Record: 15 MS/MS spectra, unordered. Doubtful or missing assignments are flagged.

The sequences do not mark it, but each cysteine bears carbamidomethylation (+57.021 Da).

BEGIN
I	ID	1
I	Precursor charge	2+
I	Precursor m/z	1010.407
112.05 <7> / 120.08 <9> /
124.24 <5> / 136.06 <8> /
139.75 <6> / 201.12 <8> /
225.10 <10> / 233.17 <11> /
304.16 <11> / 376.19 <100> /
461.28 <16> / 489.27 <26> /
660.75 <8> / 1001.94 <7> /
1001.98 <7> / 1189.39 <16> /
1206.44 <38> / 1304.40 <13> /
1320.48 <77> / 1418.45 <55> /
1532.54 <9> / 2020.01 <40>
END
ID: LFDLLNDS[Phospho]DEDETEER [uncertain, 45%]; else LFDLLNDSDEDET[Phospho]EER [uncertain, 45%]
Localization is not certain.
Fragment matches (top candidate): 304.16 y2; 1189.39 y9; 1304.40 y10; 1418.45 y11; 376.19 b3; 489.27 b4; 1206.44 y10-H3PO4; 1320.48 y11-H3PO4; 660.75 y11-H3PO4 2+; 233.17 a2; 461.28 a4; 120.08 imm F

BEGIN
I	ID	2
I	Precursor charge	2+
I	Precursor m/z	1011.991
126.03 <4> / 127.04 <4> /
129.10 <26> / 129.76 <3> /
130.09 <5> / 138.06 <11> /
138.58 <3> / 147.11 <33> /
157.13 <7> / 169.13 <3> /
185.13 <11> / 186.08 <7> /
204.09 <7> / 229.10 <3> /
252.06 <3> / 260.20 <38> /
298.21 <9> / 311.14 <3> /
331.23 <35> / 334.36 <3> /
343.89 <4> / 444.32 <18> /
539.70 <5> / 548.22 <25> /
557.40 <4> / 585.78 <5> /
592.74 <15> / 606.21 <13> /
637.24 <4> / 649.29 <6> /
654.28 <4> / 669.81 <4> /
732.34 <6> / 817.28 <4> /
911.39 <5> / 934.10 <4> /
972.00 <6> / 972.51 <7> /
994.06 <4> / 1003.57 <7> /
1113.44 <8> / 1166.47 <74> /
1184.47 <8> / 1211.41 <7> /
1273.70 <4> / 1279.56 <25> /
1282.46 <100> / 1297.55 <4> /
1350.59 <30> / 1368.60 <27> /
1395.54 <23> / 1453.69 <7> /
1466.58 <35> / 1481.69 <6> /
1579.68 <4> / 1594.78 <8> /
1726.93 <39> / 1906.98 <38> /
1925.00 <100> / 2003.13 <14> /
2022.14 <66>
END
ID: [Acetyl]-SS[Phospho]PSRDQESDALALLALK [probable, 95%]
Fragment matches: 147.11 y1; 260.20 y2; 331.23 y3; 444.32 y4; 557.40 y5; 1726.93 y16; 637.24 b5; 1211.41 b10; 606.21 b10 2+; 1282.46 b11; 1395.54 b12; 1466.58 b13; 1579.68 b14; 129.10 y1-H2O; 130.09 y1-NH3; 654.28 b6-H3PO4; 911.39 b8-H3PO4; 1113.44 b10-H3PO4; 1184.47 b11-H3PO4; 592.74 b11-H3PO4 2+; 649.29 b12-H3PO4 2+; 1368.60 b13-H3PO4; 1481.69 b14-H3PO4; 1594.78 b15-H3PO4; 157.13 AL-CO internal; 185.13 AL internal; 298.21 LAL internal

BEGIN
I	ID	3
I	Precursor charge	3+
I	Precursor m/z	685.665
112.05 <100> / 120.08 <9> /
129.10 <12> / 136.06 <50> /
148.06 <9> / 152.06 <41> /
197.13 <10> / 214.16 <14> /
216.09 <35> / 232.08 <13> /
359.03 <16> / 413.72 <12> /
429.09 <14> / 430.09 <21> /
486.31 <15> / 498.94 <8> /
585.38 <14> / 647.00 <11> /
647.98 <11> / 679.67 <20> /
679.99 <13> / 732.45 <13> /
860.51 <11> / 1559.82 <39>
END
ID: QLSS[Phospho]PDETEKQFVLTPR [favoured, 75%]; else QLS[Phospho]SPDETEKQFVLTPR [outside chance, 15%]; else another sequence or form [outside chance, 10%]
Localization is not certain.
Fragment matches (top candidate): 486.31 y4; 585.38 y5; 732.45 y6; 860.51 y7; 1559.82 y13; 214.16 a2; 679.67 prec-H2O 3+; 679.99 prec-NH3 3+; 120.08 imm F

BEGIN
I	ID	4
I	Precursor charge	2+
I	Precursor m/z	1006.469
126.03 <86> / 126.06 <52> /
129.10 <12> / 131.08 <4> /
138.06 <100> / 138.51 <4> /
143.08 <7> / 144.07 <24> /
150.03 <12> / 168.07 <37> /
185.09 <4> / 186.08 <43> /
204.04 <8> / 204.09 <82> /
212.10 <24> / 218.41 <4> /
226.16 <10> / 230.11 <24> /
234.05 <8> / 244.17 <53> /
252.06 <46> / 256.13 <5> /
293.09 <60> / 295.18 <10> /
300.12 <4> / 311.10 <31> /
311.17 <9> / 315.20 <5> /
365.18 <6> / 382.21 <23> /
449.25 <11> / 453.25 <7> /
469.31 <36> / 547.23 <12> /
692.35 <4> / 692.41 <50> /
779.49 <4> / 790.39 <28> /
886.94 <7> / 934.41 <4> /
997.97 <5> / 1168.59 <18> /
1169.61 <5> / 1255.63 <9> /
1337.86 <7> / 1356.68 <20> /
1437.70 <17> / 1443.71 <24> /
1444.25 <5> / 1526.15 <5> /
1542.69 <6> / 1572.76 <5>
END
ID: AASLGASTSSSSNTPGS[Phospho]PKPK [secure, 99%]
Fragment matches: 244.17 y2; 469.31 y4; 790.39 y7; 143.08 b2; 230.11 b3; 129.10 y1-H2O; 226.16 y2-H2O; 692.41 y7-H3PO4; 1255.63 y13-H3PO4; 1356.68 y14-H3PO4; 1443.71 y15-H3PO4; 212.10 b3-H2O; 382.21 b5-H2O; 453.25 b6-H2O; 256.13 TPG internal; 547.23 PGS[Phospho]PK internal

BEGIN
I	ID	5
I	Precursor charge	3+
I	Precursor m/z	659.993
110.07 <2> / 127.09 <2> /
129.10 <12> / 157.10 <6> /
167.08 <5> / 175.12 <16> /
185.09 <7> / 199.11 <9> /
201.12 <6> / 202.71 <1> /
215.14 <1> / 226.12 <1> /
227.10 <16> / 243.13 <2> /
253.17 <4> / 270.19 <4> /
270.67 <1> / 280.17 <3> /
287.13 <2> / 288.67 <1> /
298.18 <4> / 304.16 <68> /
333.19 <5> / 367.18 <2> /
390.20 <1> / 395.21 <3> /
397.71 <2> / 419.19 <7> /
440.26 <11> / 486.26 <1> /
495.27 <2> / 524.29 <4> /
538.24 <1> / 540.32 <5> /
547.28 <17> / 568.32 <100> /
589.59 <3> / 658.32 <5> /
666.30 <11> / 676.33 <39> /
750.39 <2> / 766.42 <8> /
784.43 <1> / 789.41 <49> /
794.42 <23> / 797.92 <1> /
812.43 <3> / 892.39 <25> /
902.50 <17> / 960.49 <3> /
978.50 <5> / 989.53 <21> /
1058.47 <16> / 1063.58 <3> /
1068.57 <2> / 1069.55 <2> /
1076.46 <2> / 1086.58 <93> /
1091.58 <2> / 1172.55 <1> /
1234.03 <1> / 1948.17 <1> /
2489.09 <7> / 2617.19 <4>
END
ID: IRTS[Phospho]QPEPSIIEKDER [favoured, 70%]; else IRT[Phospho]SQPEPSIIEKDER [outside chance, 25%]
Localization is not certain.
Fragment matches (top candidate): 175.12 y1; 304.16 y2; 419.19 y3; 547.28 y4; 676.33 y5; 789.41 y6; 395.21 y6 2+; 902.50 y7; 989.53 y8; 495.27 y8 2+; 1086.58 y9; 270.19 b2; 538.24 b4; 666.30 b5; 892.39 b7; 287.13 y2-NH3; 658.32 y5-H2O; 486.26 y8-H2O 2+; 1068.57 y9-H2O; 1069.55 y9-NH3; 253.17 b2-NH3; 127.09 b2-NH3 2+; 440.26 b4-H3PO4; 568.32 b5-H3PO4; 333.19 b6-H3PO4 2+; 794.42 b7-H3PO4; 397.71 b7-H3PO4 2+; 978.50 b9-H3PO4; 1058.47 b9-H2O; 1091.58 b10-H3PO4; 157.10 PS-CO internal; 167.08 PS-H2O internal; 185.09 PS internal; 199.11 PE-CO internal; 201.12 SI internal; 215.14 IE-CO internal; 226.12 QP internal; 227.10 PE internal; 243.13 IE internal; 280.17 PSI-H2O internal; 298.18 PSI internal

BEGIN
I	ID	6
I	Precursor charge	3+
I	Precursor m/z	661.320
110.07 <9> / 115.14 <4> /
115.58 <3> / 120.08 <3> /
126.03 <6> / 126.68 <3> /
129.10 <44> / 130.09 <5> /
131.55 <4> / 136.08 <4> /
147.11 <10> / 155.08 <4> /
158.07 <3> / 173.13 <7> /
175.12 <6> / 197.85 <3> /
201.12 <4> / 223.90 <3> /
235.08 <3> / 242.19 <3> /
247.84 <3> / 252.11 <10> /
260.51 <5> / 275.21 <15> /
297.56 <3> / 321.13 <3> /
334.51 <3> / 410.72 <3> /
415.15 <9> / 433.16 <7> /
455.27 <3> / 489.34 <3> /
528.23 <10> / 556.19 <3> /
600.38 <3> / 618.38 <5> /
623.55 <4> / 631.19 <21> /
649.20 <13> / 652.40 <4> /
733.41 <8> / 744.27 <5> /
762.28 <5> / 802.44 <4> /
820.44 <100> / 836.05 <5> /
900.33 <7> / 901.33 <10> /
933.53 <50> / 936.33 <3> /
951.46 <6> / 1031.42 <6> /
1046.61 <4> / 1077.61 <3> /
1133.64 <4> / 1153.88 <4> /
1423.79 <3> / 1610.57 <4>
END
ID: NHS[Phospho]ETLSSLLSDETLKK [secure, 98%]
Fragment matches: 147.11 y1; 275.21 y2; 489.34 y4; 618.38 y5; 733.41 y6; 820.44 y7; 410.72 y7 2+; 933.53 y8; 1046.61 y9; 1133.64 y10; 252.11 b2; 649.20 b5; 762.28 b6; 129.10 y1-H2O; 130.09 y1-NH3; 802.44 y7-H2O; 235.08 b2-NH3; 321.13 b3-H3PO4; 631.19 b5-H2O; 744.27 b6-H2O; 951.46 b9-H3PO4; 1031.42 b9-H2O; 173.13 LS-CO internal; 201.12 LS internal; 242.19 LK internal; 433.16 SDET internal; 110.07 imm H

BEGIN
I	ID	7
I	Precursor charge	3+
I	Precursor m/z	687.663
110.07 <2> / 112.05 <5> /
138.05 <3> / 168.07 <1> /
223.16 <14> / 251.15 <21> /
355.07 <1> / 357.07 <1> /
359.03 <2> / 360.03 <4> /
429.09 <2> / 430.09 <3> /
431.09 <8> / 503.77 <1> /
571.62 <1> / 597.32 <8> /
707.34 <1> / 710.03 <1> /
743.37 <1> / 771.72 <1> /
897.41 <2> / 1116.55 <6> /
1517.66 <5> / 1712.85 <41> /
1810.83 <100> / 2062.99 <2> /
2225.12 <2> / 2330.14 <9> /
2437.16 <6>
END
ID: HLPPVPSNDSRPS[Phospho]PPMPR [uncertain, 45%]; else HLPPVPSNDS[Phospho]RPSPPMPR [outside chance, 15%]; else another sequence or form [uncertain, 40%]
Localization is not certain.
Fragment matches (top candidate): 597.32 y5; 1517.66 y13; 1810.83 y16; 251.15 b2; 503.77 y9-H3PO4 2+; 1712.85 y16-H3PO4; 897.41 y16-NH3 2+; 223.16 a2; 110.07 imm H

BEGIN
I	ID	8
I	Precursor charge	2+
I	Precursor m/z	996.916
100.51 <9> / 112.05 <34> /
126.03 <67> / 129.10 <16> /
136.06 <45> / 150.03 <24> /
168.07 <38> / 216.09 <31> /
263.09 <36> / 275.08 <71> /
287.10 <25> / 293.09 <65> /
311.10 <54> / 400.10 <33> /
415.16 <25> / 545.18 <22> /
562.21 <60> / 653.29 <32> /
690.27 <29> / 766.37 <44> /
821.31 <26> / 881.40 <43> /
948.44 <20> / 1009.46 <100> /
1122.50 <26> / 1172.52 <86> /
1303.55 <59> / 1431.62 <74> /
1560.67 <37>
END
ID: SHLDAELDQYMQGAGNDE [probable, 90%]
Fragment matches: 263.09 y2; 562.21 y6; 690.27 y7; 821.31 y8; 653.29 b6; 766.37 b7; 881.40 b8; 1009.46 b9; 1172.52 b10; 1431.62 b12; 287.10 GND internal

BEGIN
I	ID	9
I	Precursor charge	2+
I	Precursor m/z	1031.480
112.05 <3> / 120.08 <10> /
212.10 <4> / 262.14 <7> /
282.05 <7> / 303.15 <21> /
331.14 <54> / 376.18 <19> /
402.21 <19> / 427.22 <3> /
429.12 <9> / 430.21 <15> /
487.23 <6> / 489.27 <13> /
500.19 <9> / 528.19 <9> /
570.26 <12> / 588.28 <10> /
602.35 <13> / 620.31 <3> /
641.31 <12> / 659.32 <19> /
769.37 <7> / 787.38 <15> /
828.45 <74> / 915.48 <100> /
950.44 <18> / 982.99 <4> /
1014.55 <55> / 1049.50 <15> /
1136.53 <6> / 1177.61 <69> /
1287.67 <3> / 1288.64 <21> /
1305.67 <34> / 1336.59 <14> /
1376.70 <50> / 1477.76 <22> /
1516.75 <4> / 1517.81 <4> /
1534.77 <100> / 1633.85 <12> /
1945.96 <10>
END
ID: NS[Phospho]FVGTAQYVSPELLNDK [secure, 99%]
Fragment matches: 262.14 y2; 376.18 y3; 489.27 y4; 602.35 y5; 828.45 y7; 915.48 y8; 1014.55 y9; 1177.61 y10; 1305.67 y11; 1376.70 y12; 1477.76 y13; 1534.77 y14; 1633.85 y15; 282.05 b2; 429.12 b3; 528.19 b4; 1287.67 y11-H2O; 1288.64 y11-NH3; 1516.75 y14-H2O; 331.14 b3-H3PO4; 430.21 b4-H3PO4; 487.23 b5-H3PO4; 588.28 b6-H3PO4; 659.32 b7-H3PO4; 787.38 b8-H3PO4; 950.44 b9-H3PO4; 1049.50 b10-H3PO4; 1136.53 b11-H3PO4; 500.19 a4; 427.22 SPEL internal; 120.08 imm F

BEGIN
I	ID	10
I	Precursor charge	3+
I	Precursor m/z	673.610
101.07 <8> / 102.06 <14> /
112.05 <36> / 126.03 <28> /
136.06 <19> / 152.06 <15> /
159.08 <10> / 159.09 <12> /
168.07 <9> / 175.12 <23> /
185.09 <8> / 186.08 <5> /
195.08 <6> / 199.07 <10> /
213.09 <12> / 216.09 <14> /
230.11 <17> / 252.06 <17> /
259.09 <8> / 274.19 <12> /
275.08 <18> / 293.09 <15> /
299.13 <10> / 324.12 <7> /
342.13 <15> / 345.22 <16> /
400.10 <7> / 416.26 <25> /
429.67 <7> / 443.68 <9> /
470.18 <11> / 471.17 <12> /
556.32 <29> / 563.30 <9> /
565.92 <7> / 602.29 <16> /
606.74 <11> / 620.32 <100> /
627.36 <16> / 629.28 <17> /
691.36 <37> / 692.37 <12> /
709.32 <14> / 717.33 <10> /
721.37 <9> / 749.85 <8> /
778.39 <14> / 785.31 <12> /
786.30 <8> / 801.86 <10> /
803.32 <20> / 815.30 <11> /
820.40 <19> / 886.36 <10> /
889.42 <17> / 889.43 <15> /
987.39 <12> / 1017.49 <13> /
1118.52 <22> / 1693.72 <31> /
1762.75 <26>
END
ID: QTEEWETQS[Phospho]EAGM[Oxidation]AAVR [secure, 98%]
Fragment matches: 175.12 y1; 274.19 y2; 345.22 y3; 416.26 y4; 563.30 y5; 620.32 y6; 691.36 y7; 820.40 y8; 987.39 y9; 230.11 b2; 803.32 b6; 556.32 y6-CH4SO; 627.36 y7-CH4SO; 889.42 y9-H3PO4; 1017.49 y10-H3PO4; 1118.52 y11-H3PO4; 717.33 y13-H3PO4 2+; 213.09 b2-NH3; 342.13 b3-NH3; 471.17 b4-NH3; 785.31 b6-H2O; 786.30 b6-NH3; 886.36 b7-H2O; 101.07 a1; 259.09 EE internal; 102.06 imm E; 159.09 imm W

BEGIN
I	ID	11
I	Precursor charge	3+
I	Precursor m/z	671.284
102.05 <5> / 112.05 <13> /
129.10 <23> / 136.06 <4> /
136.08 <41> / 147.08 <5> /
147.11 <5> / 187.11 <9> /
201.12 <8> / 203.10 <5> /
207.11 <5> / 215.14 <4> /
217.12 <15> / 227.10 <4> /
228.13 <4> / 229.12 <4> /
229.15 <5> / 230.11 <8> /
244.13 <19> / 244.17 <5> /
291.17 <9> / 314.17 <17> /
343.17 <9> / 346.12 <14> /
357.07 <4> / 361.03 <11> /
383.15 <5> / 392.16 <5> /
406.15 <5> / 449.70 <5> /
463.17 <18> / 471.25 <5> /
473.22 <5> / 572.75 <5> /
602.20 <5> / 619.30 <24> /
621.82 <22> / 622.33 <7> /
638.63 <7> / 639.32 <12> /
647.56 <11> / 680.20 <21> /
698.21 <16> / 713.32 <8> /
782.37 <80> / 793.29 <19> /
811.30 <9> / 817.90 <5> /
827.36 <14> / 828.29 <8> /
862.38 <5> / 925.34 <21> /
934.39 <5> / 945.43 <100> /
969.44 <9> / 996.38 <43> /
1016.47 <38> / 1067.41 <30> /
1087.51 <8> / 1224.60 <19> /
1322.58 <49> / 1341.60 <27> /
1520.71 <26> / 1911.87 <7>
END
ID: RGS[Phospho]DDSINAAYYDNVGSK [probable, 95%]
Fragment matches: 147.11 y1; 291.17 y3; 619.30 y6; 782.37 y7; 945.43 y8; 473.22 y8 2+; 1016.47 y9; 1087.51 y10; 698.21 b6; 811.30 b7; 406.15 b7 2+; 925.34 b8; 463.17 b8 2+; 996.38 b9; 1067.41 b10; 129.10 y1-H2O; 217.12 y2-NH3; 187.11 y4-NH3 2+; 244.13 y5-NH3 2+; 680.20 b6-H2O; 713.32 b7-H3PO4; 793.29 b7-H2O; 827.36 b8-H3PO4; 449.70 b9-H3PO4 2+; 969.44 b10-H3PO4; 638.63 prec-H3PO4 3+; 201.12 SI internal; 228.13 IN internal; 136.08 imm Y

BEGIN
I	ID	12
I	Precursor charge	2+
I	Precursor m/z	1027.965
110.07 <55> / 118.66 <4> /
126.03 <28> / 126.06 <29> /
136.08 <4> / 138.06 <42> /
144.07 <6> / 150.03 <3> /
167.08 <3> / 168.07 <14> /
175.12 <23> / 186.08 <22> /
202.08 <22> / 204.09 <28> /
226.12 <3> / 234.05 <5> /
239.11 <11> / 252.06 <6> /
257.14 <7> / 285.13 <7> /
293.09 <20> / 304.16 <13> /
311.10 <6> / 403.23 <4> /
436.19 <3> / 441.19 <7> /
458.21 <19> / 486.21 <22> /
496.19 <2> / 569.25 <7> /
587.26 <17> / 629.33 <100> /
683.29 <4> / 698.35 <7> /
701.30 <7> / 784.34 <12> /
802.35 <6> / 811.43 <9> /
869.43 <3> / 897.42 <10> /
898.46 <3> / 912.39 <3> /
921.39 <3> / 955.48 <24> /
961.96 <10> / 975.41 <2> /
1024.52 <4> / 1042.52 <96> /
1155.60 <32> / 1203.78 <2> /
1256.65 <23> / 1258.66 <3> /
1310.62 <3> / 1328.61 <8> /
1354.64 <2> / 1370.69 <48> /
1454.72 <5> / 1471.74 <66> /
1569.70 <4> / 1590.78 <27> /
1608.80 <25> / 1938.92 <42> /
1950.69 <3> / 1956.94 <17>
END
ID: SNFHTNTISGSLS[Phospho]PEVER [secure, 98%]
Fragment matches: 175.12 y1; 304.16 y2; 403.23 y3; 629.33 y5; 1354.64 y12; 202.08 b2; 486.21 b4; 587.26 b5; 701.30 b6; 802.35 b7; 698.35 y6-H3PO4; 811.43 y7-H3PO4; 898.46 y8-H3PO4; 955.48 y9-H3PO4; 1042.52 y10-H3PO4; 1155.60 y11-H3PO4; 1256.65 y12-H3PO4; 1370.69 y13-H3PO4; 1471.74 y14-H3PO4; 1608.80 y15-H3PO4; 569.25 b5-H2O; 683.29 b6-H2O; 784.34 b7-H2O; 897.42 b8-H2O; 1328.61 b13-H3PO4; 458.21 a4; 239.11 HT internal; 257.14 FH-CO internal; 285.13 FH internal; 110.07 imm H

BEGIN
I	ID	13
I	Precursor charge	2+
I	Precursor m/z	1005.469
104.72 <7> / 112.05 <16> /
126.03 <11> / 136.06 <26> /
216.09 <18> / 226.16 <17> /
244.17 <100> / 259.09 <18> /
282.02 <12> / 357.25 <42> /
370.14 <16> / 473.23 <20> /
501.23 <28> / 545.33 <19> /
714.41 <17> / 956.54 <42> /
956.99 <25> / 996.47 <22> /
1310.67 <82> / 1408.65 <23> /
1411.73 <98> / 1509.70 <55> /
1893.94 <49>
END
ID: SAGDGLTGS[Phospho]EVELDEILPK [probable, 90%]
Fragment matches: 244.17 y2; 357.25 y3; 714.41 y6; 956.54 y8; 1408.65 y12; 1509.70 y13; 501.23 b6; 226.16 y2-H2O; 1310.67 y12-H3PO4; 1411.73 y13-H3PO4; 370.14 b5-H2O; 473.23 a6; 996.47 prec-H2O 2+

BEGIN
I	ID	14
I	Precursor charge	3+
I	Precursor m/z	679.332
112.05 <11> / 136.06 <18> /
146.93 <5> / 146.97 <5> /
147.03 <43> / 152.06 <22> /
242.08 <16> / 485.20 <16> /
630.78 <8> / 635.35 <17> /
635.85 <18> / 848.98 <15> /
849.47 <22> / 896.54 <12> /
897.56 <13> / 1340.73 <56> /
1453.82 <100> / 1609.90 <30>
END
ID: S[Phospho]GDSGVLAGNDLDLLRPTR [probable, 85%]; else another sequence or form [outside chance, 15%]
Fragment matches: 635.35 y11 2+; 1340.73 y12; 1453.82 y13; 1609.90 y15; 848.98 y16 2+; 242.08 b3-H3PO4; 485.20 b6-H3PO4

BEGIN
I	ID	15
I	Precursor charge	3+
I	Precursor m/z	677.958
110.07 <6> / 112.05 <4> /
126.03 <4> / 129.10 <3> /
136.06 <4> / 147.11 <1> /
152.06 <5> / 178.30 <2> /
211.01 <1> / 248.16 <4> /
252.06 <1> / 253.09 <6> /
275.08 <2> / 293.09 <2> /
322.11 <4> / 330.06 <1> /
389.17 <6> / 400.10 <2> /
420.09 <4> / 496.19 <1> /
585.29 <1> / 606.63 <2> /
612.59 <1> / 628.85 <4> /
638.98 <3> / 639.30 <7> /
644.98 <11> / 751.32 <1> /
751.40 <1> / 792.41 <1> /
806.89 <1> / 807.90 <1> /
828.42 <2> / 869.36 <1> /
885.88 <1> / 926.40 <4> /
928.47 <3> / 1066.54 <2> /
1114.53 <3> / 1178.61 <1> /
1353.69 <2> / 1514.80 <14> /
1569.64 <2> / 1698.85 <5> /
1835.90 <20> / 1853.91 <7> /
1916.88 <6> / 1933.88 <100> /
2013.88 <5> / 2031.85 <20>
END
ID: HDS[Phospho]PAVS[Phospho]LHEEHVSVTK [probable, 90%]
Fragment matches: 147.11 y1; 248.16 y2; 928.47 y8; 1178.61 y10; 806.89 y14 2+; 253.09 b2; 420.09 b3; 129.10 y1-H2O; 1514.80 y14-H3PO4; 322.11 b3-H3PO4; 869.36 b8-H3PO4; 2031.85 prec; 110.07 imm H

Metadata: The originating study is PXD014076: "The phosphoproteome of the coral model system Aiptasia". Sample organism: Exaiptasia diaphana. Urea lysis, FASP trypsin/Lys-C digestion, high pH reversed-phase fractionation, TiO2 phosphopeptide enrichment, nanoLC on C18 with Q Exactive HF (DDA) or Orbitrap Fusion Lumos (DIA). Protease used: trypsin. Fragment peaks have been charge-reduced to 1+ wherever their charge could be determined.